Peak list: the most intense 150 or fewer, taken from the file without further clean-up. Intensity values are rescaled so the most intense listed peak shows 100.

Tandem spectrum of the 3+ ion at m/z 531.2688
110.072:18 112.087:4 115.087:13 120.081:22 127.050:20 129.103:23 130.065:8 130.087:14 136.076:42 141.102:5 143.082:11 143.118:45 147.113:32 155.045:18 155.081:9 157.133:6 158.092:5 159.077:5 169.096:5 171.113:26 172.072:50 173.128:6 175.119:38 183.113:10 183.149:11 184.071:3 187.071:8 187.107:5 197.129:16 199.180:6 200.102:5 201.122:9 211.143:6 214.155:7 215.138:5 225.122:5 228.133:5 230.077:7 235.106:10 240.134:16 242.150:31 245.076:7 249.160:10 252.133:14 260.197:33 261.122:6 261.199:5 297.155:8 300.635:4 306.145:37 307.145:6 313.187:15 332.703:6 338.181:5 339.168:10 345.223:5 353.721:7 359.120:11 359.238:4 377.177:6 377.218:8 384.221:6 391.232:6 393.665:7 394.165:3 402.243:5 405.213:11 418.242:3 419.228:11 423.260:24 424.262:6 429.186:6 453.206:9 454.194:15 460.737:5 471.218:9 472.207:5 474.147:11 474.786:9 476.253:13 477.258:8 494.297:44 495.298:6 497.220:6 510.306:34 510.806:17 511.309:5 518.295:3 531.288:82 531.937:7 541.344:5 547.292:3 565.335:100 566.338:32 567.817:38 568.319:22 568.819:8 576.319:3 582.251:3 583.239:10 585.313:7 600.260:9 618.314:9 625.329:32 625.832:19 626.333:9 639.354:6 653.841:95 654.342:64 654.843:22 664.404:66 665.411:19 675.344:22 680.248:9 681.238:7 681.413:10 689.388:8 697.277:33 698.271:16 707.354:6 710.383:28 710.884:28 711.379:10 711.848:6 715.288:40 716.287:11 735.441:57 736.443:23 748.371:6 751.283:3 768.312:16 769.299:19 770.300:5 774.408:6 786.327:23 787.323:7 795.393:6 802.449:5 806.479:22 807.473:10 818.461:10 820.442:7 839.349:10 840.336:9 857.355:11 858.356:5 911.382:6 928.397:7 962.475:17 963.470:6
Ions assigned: 147.113 y1 +K, 260.197 y2 +I, 423.260 y3 +Y, 494.297 y4 +A, 565.335 y5 +A, 664.404 y6 +V, 332.703 y6 2+, 735.441 y7 +A, 806.479 y8 +A, 242.150 b2 +QL, 471.218 b4 +ND, 600.260 b5 +E, 715.288 b6 +D, 786.327 b7 +A, 857.355 b8 +A, 928.397 b9 +A, 129.103 y1-H2O, 130.087 y1-NH3, 225.122 b2-NH3, 338.181 b3-H2O, 339.168 b3-NH3, 453.206 b4-H2O, 454.194 b4-NH3, 582.251 b5-H2O, 583.239 b5-NH3, 697.277 b6-H2O, 698.271 b6-NH3, 768.312 b7-H2O, 769.299 b7-NH3, 839.349 b8-H2O, 840.336 b8-NH3, 911.382 b9-NH3, 214.155 a2, 115.087 int AA-CO, 143.082 int AA, 143.118 int AV-CO, 159.077 int DA-CO, 171.113 int AV, 187.071 int DA, 228.133 int LN, 230.077 int ND, 235.106 int AY, 245.076 int DE, 306.145 int AAY, 313.187 int AAAV, 359.120 int NDE, 405.213 int VAAY, 419.228 int AAYI, 472.207 int LNDE, 474.147 int NDED, 136.076 imm(Y), 261.199 y2 iso1, 307.145 int AAY iso1, 424.262 y3 iso1, 495.298 y4 iso1, 566.338 y5 iso1, 665.411 y6 iso1, 716.287 b6 iso1, 736.443 y7 iso1, 770.300 b7-NH3 iso1, 787.323 b7 iso1, 858.356 b8 iso1
Match: QLNDEDAAAVAAYIK
Assignment confidence: confident, 99%
Other candidates: none
Mods: none | Elemental formula: C69H110N18O25 | Monoisotopic mass: 1590.7890 Da | Protein: Cytochrome bc1 complex cytochrome c subunit (qcrC, Q0RFJ2) | Protein positions: 247-261 | Stretches of unproven order: Q1-L2, N3-D4

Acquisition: The origin of the sample is Frankia alni ACN14a. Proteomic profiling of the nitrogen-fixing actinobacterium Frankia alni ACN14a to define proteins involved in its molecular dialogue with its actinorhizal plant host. Experimental condition: strain: ACN14a. Proteolysis was carried out with trypsin. The data come from Q Exactive.